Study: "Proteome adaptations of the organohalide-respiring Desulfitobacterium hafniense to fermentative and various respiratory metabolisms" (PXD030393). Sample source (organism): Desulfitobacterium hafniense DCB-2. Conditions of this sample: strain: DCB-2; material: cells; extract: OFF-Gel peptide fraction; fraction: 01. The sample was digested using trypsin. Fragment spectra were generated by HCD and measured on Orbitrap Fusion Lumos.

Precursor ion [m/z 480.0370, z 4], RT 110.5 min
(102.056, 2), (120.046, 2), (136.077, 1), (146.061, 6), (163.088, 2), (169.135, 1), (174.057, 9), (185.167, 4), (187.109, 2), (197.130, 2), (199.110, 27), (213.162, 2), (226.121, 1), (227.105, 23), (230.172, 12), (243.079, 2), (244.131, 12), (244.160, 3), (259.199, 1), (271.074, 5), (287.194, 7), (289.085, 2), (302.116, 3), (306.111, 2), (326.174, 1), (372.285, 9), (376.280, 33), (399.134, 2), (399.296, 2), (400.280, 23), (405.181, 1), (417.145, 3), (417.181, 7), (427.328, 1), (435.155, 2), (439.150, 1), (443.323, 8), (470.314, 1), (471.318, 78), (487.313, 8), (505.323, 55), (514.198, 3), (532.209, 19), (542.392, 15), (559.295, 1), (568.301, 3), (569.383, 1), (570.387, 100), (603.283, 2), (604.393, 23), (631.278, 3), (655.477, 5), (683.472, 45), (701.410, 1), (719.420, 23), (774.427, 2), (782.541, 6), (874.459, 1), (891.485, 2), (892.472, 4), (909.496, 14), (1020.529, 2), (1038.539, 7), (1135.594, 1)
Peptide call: [TMT6plex]-GIAVIVPEW[Trp->Kynurenin]DVEK[TMT6plex], probability 90%
Mods: a TMT 6/10/11-plex tag on the N-terminus, oxidation to kynurenine on W9 and a TMT 6/10/11-plex tag on K13 | Formula: C83[13C]8H147N17[15N]2O25 | Mass error: +8.6 ppm | Species: Desulfitobacterium hafniense | Observed mass: 1916.119 Da
Marked peaks:
b4 570.387
b3 471.318
y2 505.323
b5 683.472
y1 376.280
int(PE-CO) 199.110
int(PE) 227.105
y4 719.420
b2 400.280
y3 604.393
int(PEW[Trp->Kynurenin]D) 532.209
a4 542.392
y5 909.496
whole tag 230.172
a2 372.285
y2-H2O 487.313
a3 443.323
int(PEW[Trp->Kynurenin]) 417.181
y6 1038.539
b1 287.194
b6 782.541
a5 655.477
int(VI-CO) 185.167
y5-NH3 892.472
y7 2+ 568.301
y2-H2O 2+ 244.160
int(PEW[Trp->Kynurenin]DV) 631.278
int(EW[Trp->Kynurenin]D-H2O) 417.145
y6-H2O 1020.529
int(W[Trp->Kynurenin]D) 306.111
imm. E 102.056
y5-H2O 891.485
int(EW[Trp->Kynurenin]D) 435.155
int(VI) 213.162
int(VP) 197.130
int(VP-CO) 169.135
y4-H2O 701.410
y7-H2O 2+ 559.295
y7 1135.594
a1 259.199
int(W[Trp->Kynurenin]DV) 405.181
int(VPE) 326.174